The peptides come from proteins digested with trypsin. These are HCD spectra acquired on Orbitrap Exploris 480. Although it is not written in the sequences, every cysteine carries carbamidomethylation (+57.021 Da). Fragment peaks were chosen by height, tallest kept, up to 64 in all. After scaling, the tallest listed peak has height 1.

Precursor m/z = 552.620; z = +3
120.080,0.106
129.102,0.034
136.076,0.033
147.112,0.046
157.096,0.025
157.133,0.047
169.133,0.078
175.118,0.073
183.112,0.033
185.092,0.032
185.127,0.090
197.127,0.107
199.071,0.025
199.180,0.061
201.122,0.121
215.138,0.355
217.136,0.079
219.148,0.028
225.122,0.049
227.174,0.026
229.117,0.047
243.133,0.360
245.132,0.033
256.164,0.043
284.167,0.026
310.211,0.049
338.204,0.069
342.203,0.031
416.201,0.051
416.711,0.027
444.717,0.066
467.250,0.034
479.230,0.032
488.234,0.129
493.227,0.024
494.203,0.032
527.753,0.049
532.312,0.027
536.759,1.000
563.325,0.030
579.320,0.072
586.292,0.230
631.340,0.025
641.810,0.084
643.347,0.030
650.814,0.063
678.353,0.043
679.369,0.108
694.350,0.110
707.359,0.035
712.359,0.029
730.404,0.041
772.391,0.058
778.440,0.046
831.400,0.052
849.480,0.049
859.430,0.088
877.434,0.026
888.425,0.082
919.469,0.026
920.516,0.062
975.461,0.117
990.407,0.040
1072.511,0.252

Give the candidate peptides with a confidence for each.
ELIEVPSGHDYQIR (prob. 0.99)

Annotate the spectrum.
136.076 Y immonium
157.096 internal PS-CO
169.133 internal VP-CO
175.118 y1
185.092 internal PS
197.127 internal VP
199.180 internal LI-CO
201.122 internal EV-CO
215.138 a2
225.122 b2-H2O
227.174 internal LI
229.117 internal EV
243.133 b2
338.204 b3-H2O
342.203 internal IEV
416.201 y6²⁺
444.717 y7²⁺
467.250 b4-H2O
479.230 y8-H2O²⁺
488.234 y8²⁺
527.753 y9-H2O²⁺
536.759 y9²⁺
579.320 y4
586.292 y10²⁺
641.810 y11-H2O²⁺
650.814 y11²⁺
694.350 y5
707.359 y12²⁺
831.400 y6
888.425 y7
975.461 y8
1072.511 y9